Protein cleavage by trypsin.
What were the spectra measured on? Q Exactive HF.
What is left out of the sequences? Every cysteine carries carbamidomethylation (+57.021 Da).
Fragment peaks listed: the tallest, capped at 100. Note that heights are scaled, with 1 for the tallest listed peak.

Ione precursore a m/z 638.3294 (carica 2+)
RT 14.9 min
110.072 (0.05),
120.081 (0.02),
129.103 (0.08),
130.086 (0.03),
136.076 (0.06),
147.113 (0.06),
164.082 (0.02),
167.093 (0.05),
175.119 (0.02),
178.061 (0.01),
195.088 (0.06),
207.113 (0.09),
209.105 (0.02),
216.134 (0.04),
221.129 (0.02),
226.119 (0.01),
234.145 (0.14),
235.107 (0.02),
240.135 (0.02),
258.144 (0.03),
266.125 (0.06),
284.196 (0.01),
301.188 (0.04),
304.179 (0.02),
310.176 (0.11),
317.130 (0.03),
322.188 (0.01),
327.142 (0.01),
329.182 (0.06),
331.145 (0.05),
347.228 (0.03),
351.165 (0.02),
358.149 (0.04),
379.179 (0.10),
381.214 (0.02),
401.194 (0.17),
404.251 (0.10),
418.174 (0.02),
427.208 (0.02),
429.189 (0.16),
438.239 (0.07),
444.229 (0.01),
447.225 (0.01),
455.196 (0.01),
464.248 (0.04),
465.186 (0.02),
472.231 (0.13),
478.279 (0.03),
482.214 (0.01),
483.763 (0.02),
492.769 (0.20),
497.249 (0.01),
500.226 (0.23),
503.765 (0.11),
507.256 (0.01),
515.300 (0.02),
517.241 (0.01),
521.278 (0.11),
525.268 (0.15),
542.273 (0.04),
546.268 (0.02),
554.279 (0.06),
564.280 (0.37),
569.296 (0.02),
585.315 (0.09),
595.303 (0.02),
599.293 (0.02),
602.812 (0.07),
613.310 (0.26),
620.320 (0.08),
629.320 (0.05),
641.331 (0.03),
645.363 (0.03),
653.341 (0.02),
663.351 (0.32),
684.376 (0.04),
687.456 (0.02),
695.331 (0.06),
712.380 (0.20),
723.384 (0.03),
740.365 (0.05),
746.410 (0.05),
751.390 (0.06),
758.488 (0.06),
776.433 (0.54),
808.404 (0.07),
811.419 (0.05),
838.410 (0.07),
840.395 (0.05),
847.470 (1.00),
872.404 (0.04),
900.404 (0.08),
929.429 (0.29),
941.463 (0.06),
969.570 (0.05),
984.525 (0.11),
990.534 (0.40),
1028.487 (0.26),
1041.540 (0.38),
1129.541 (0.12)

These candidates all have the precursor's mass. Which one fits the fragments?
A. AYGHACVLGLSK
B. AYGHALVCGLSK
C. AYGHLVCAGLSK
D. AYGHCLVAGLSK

Candidate B: AYGHALVCGLSK. Matched b and y fragment ions: 17 for A, 21 for B, 18 for C and 16 for D.

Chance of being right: 99%
Ions assigned:
- 847.47: y8
- 776.43: y7
- 1041.54: y10
- 564.28: y5
- 663.35: y6
- 929.43: b9
- 613.31: b6
- 500.23: b5
- 492.77: y9^2+
- 712.38: b7
- 401.19: a4
- 429.19: b4
- 234.15: y2
- 472.23: a5
- 1129.54: b11
- 521.28: y10^2+
- 984.53: y9
- 404.25: y4
- 585.32: a6
- 207.11: a2
- 129.10: y1-H2O
- 602.81: y11^2+
- 195.09: int. GH
- 136.08: immonium Y
- 147.11: y1
- 266.13: int. GHA
- 629.32: parent-H2O^2+
- 110.07: immonium H
- 167.09: int. GH-CO
- 331.15: int. CGL
- 216.13: y2-H2O
- 358.15: int. YGH
- 872.40: b8
- 317.13: int. VCG
- 258.14: int. GLS
- 347.23: y3
- 130.09: y1-NH3
- 483.76: y9-H2O^2+
- 209.11: int. HA
- 235.11: b2
- 595.30: b6-H2O
- 546.27: y5-H2O
- 418.17: int. CGLS
- 240.14: int. GLS-H2O
- 482.21: b5-H2O
- 444.23: int. ALVC
- 322.19: int. HAL
- 284.20: int. ALV